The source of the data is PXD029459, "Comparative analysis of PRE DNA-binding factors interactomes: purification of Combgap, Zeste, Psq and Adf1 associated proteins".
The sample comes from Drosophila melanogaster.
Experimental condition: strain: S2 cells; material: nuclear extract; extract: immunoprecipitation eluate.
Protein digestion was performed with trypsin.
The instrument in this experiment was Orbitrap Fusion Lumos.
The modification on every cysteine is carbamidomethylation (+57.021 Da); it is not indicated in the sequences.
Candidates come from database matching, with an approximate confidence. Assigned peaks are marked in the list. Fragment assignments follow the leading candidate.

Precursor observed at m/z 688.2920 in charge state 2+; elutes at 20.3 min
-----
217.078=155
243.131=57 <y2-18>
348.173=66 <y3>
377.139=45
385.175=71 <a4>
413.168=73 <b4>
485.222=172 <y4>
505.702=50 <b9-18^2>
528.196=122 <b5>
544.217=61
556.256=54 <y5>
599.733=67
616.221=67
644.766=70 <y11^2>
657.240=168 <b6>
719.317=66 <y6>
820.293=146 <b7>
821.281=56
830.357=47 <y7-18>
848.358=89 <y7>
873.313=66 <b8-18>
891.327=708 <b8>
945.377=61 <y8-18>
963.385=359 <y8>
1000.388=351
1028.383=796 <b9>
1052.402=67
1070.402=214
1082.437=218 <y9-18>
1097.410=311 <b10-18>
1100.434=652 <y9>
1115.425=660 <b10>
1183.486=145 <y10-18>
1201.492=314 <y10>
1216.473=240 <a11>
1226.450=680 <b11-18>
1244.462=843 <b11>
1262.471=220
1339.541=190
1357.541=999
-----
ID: SSTHDEYAHSEL (0.99)
Modified residues: none
Chemical formula: C57H82N16O24
Calculated monoisotopic mass: 1374.5688 Da
Error: +0.5 ppm
Bonds covered: 11 of 11
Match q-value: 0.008
Protein's organism: Drosophila melanogaster
Precursor neutral mass: 1374.569 Da
Order not shown by the fragments: none